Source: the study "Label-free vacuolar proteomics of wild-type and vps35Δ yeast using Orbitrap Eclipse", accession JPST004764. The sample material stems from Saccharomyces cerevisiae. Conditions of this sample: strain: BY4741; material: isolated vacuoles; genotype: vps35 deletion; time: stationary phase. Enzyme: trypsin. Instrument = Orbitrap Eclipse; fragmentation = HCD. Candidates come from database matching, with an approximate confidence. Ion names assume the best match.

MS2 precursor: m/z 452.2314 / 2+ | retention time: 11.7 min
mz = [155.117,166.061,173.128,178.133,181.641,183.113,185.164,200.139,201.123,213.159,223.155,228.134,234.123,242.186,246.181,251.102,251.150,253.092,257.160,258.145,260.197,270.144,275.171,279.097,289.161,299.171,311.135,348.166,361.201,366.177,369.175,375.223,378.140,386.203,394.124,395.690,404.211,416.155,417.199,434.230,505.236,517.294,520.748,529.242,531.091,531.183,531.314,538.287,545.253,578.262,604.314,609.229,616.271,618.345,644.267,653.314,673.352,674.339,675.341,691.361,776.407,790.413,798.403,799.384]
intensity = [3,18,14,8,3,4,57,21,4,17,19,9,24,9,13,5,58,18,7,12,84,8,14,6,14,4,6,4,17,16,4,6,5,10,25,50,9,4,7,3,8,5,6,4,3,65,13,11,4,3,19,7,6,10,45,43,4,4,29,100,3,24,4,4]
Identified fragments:
* 223.16 = a2
* 242.19 = y2-H2O
* 251.15 = b2
* 260.20 = y2
* 348.17 = b3-H2O
* 366.18 = b3
* 375.22 = y3
* 394.12 = internal DYD
* 395.69 = y6^2
* 416.16 = internal HDY
* 529.24 = b4
* 531.18 = internal HDYD
* 538.29 = y4
* 616.27 = a5
* 644.27 = b5
* 653.31 = y5
Peptide call: LHDYDLK
Confidence: 0.99
Not ruled out: none found
PTMs: none | Theoretical neutral mass: 902.4498 Da | Error: -1.7 ppm | Intensity explained: 43% | Bonds covered: 5 of 6 | Protein match: Iron transporter SMF3 (SMF3, Q12078) | Position in protein: 226-232 | Organism: Saccharomyces cerevisiae